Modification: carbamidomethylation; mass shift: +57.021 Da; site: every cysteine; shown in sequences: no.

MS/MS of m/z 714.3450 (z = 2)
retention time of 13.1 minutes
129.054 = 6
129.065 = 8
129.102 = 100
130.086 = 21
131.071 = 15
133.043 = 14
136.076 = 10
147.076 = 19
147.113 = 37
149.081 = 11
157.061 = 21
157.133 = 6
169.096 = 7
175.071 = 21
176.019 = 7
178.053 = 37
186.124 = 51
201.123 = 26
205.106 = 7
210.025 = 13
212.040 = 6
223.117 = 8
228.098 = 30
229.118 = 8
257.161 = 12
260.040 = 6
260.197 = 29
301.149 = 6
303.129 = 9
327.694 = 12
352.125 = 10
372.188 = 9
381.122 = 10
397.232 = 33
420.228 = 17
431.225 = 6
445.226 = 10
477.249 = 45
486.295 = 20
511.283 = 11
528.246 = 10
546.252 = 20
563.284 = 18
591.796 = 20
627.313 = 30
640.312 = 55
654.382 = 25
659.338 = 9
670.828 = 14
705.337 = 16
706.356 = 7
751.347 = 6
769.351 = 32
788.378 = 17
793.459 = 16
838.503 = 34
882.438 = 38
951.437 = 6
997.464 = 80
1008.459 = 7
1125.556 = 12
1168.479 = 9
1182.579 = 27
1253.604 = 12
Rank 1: SSAGKDLEYGCLK (0.99)
Explained intensity: 74%; Protein: Endoribonuclease Dicer (Dicer1, Q8R418); Protein positions: 1625-1637; Residues the ladder does not order: none
Marked peaks:
int(AG)	129.065
y1-H2O	129.102
y1-NH3	130.086
immonium C(cam)	133.043
immonium Y	136.076
a2	147.076
y1	147.113
b2-H2O	157.061
b2	175.071
int(GK)	186.124
int(DL-CO)	201.123
b3-H2O	228.098
int(DL)	229.118
int(AGK)	257.161
y2	260.197
int(GKD)	301.149
b4	303.129
int(AGKD)	372.188
int(YGC)	381.122
y3	420.228
b5	431.225
y4	477.249
b6-H2O	528.246
b6	546.252
y9²⁺	563.284
y10²⁺	591.796
y11²⁺	627.313
y5	640.312
b7	659.338
y12²⁺	670.828
precursor-H2O²⁺	705.337
y6-H2O	751.347
y6	769.351
b8	788.378
y7	882.438
b9	951.437
y8	997.464
b10	1008.459
y9	1125.556
y10	1182.579

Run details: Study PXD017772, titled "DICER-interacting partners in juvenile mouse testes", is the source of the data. Derived from Mus musculus. Protease for the digest: trypsin. These are HCD spectra acquired on Q Exactive HF-X.